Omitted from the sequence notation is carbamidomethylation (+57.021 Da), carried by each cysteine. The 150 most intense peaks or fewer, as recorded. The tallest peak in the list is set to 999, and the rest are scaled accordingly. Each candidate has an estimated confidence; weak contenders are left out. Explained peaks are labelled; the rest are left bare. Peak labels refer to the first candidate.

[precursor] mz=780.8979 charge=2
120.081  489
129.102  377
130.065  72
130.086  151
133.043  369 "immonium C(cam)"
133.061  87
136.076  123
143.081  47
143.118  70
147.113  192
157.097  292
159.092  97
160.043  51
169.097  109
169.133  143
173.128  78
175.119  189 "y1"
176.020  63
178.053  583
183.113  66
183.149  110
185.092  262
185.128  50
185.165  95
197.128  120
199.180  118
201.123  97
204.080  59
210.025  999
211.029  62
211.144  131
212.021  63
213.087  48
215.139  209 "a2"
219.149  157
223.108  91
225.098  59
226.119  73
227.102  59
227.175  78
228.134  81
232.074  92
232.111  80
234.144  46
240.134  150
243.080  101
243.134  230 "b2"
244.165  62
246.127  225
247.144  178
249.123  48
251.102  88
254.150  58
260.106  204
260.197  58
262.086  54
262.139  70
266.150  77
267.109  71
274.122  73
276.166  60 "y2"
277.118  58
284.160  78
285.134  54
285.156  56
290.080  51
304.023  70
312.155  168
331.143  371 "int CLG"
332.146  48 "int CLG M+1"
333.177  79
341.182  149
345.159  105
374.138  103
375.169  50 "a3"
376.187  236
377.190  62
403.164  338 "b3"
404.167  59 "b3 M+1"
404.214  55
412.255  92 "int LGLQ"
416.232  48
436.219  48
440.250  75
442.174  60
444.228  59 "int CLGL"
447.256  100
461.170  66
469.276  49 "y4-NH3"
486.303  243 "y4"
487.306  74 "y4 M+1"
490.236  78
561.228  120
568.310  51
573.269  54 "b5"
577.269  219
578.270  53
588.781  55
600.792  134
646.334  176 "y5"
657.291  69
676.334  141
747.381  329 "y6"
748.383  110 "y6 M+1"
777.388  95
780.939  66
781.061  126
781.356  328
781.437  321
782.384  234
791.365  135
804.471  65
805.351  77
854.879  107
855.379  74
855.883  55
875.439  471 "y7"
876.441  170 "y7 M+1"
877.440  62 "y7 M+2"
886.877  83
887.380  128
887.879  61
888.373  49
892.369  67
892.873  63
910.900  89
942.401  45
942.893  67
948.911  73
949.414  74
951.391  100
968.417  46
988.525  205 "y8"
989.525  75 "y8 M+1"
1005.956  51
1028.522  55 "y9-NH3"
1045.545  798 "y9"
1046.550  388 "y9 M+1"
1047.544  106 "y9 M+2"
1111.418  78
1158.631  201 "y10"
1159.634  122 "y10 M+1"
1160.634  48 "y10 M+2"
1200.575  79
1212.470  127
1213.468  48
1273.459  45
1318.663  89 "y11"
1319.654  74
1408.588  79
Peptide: LECLGLQTCPITR [0.99]
Molecular formula: C65H113N19O21S2
Calculated monoisotopic mass: 1559.7800 Da
Matched intensity: 30%
Bonds covered: 10 of 12
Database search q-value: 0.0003
Probably co-isolated: VFEVPEM[Oxidation]SPVTCCDVSSNNR, charge 3, m/z 781.68; its peaks: 247.144 is b2, 376.187 is b3, 490.236 is y4, 577.269 is y5, 676.334 is y6, 791.365 is y7, 951.391 is y8, 1111.418 is y9, 1212.470 is y10, 1408.588 is y12

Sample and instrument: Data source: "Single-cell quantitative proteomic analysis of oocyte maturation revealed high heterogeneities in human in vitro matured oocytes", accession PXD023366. The sample under study is from Homo sapiens. Single oocytes lysed in RapiGest, reduced with DTT, alkylated with iodoacetamide, digested with trypsin, desalted on StageTips; label-free LC-MS/MS on a Q Exactive HF. Experimental condition: material: oocyte (single cell); time: metaphase II; treatment: in vitro maturation. Enzymatic digestion was performed using trypsin. MS instrument: Q Exactive HF | fragmentation: HCD.